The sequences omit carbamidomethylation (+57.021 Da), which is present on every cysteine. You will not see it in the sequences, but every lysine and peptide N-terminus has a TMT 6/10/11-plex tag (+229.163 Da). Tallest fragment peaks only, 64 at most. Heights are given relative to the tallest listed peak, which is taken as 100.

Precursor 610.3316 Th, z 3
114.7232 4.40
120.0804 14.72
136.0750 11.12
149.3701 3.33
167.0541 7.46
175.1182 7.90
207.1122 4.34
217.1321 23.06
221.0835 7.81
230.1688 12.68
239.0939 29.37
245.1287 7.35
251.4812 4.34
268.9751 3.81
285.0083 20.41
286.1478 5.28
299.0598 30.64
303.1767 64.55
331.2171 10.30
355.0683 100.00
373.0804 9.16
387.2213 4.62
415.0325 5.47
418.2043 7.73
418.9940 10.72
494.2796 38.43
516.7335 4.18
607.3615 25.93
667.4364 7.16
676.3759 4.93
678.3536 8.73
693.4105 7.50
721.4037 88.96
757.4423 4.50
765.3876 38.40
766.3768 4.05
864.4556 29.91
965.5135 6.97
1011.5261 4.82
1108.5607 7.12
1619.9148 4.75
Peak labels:
175.1182: y1
303.1767: y2
418.2043: y3
678.3536: y5
765.3876: y6
864.4556: y7
1011.5261: y8
331.2171: b1
494.2796: b2
607.3615: b3
721.4037: b4
286.1478: y2-NH3
693.4105: a4
217.1321: PF-CO internal
245.1287: PF internal
120.0804: immonium F
136.0750: immonium Y
230.1688: whole tag
Sequence: TYINPFVSFLDQR, probability 60% or TYINPFVSFIDQR, probability 40%
Leucine and isoleucine cannot be told apart here.
Neutral mass: 1827.973 Da

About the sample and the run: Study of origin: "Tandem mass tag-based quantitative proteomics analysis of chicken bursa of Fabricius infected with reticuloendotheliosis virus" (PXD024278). This sample is of Gallus gallus origin. Conditions of this sample: strain: specific-pathogen-free chicken; material: bursa of Fabricius; fraction: 5. The proteins were cleaved with trypsin. Which instrument and fragmentation? Q Exactive Plus and HCD.